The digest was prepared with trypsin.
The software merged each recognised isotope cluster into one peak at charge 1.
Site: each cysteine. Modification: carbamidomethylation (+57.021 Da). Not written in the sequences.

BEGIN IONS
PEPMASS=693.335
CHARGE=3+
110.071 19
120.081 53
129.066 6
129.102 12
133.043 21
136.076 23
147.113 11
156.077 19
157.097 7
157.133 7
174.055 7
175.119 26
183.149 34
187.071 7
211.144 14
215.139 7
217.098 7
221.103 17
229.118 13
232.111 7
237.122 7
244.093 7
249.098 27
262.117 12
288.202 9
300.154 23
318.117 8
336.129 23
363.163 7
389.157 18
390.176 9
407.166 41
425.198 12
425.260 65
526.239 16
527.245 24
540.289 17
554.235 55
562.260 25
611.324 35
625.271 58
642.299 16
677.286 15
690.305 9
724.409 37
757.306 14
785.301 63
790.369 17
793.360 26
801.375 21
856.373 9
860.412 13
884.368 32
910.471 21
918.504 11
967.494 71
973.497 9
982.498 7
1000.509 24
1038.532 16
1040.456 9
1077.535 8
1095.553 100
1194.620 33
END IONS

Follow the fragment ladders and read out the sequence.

Precursor neutral mass is 2076.983 Da (m/z 693.335, charge state 3+).

y ions, from the C-terminus, starting at water plus a proton (19.018):
y1 175.119: +156.101 = R
y2 288.202: +113.083 = L/I
y3 425.260: +137.058 = H
y4 540.289: +115.029 = D
y5 611.324: +71.035 = A
y6 724.409: +113.085 = L/I
y ion 910.471: +186.062 = a gap (could be W, or A + D, or E + G, in either order)
y ion 967.494: +57.023 = G
y ion 1038.532: +71.038 = A
y ion 1095.553: +57.021 = G
y ion 1194.620: +99.067 = V
From the last y ion to the intact peptide (MH+): 883.37 = a gap of unknown composition

Start at 1.007 (a proton) and follow the b series from the N-terminus:
b2 249.098: +248.091 = a gap (could be M(+15.99) + T, in either order)
b3 336.129: +87.031 = S
b4 407.166: +71.037 = A
b5 554.235: +147.069 = F
b6 625.271: +71.036 = A
b7 785.301: +160.030 = C(+57.02)
b8 884.368: +99.067 = V
b ion 1040.456: +156.088 = a gap (could be R, or G + V, in either order)

Sequence with mass gaps: <248.091>SAFACVVGAG<186.062>LADHLR. Each L may be isoleucine.

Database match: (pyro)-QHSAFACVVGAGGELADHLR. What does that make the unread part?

(pyro)-QH weighs 248.091, for the gap of 248.091.
GE weighs 186.064, for the gap of 186.062.
Whole peptide: calculated 2076.980 Da, measured 2076.983.

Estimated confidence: high, 99%
Peak assignments: 1095.55 y11 | 967.49 y9 | 425.26 y3 | 785.30 b7 | 625.27 b6 | 554.24 b5 | 120.08 imm. F | 407.17 b4 | 724.41 y6 | 611.32 y5 | 1194.62 y12 | 884.37 b8 | 249.10 b2 | 175.12 y1 | 300.15 int(GEL) | 336.13 b3 | 910.47 y8 | 133.04 imm. C(cam) | 110.07 imm. H | 389.16 b4-H2O | 540.29 y4 | 221.10 a2 | 526.24 a5 | 1038.53 y10 | 757.31 a7 | 129.10 int(VG-CO) | 288.20 y2 | 856.37 a8 | 1040.46 b10 | 318.12 b3-H2O | 1077.54 y11-H2O | 244.09 int(GGE) | 157.10 int(VG) | 187.07 int(GE) | 129.07 int(GA)